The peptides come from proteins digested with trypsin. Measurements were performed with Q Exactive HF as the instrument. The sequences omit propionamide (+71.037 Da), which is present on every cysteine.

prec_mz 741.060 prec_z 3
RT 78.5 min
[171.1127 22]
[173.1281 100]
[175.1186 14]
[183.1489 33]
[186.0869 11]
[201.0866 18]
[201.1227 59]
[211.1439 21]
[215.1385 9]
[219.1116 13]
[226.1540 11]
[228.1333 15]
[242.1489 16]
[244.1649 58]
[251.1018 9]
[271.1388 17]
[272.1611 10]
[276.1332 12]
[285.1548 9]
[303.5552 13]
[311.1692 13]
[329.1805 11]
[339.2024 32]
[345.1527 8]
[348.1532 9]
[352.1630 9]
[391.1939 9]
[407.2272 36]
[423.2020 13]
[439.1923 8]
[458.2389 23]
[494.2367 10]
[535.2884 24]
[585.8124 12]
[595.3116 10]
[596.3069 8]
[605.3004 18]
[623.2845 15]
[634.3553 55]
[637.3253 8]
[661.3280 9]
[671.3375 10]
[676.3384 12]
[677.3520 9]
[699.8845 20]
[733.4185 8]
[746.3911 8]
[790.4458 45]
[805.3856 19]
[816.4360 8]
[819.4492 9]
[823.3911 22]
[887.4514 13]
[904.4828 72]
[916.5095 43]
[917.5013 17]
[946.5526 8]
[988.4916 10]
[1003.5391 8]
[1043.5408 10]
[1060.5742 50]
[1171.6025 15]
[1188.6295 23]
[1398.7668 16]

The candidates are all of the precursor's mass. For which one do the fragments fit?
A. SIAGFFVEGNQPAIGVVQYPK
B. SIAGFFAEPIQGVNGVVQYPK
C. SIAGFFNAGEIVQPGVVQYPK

B, namely SIAGFFAEPIQGVNGVVQYPK. Matched b and y ions per candidate: 9 for A, 16 for B and 9 for C.

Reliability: 99%
Assigned peaks: 244.1649 y2+, 407.2272 y3+, 535.2884 y4+, 634.3553 y5+, 733.4185 y6+, 790.4458 y7+, 904.4828 y8+, 1003.5391 y9+, 1060.5742 y10+, 1188.6295 y11+, 1398.7668 y13+, 699.8845 y13++, 201.1227 b2+, 272.1611 b3+, 329.1805 b4+, 823.3911 b8+, 226.1540 y2-H2O+, 887.4514 y8-NH3+, 1043.5408 y10-NH3+, 1171.6025 y11-NH3+, 311.1692 b4-H2O+, 458.2389 b5-H2O+, 605.3004 b6-H2O+, 676.3384 b7-H2O+, 805.3856 b8-H2O+, 173.1281 a2+, 183.1489 PI-CO internal, 186.0869 QG internal, 201.0866 AE internal, 211.1439 PI internal, 219.1116 FA internal, 228.1333 VQ internal, 242.1489 IQ internal, 271.1388 GVN internal, 276.1332 AGF internal, 285.1548 QGV internal, 339.2024 PIQ internal, 348.1532 FAE internal, 352.1630 GFF internal, 391.1939 VQY internal, 423.2020 AGFF internal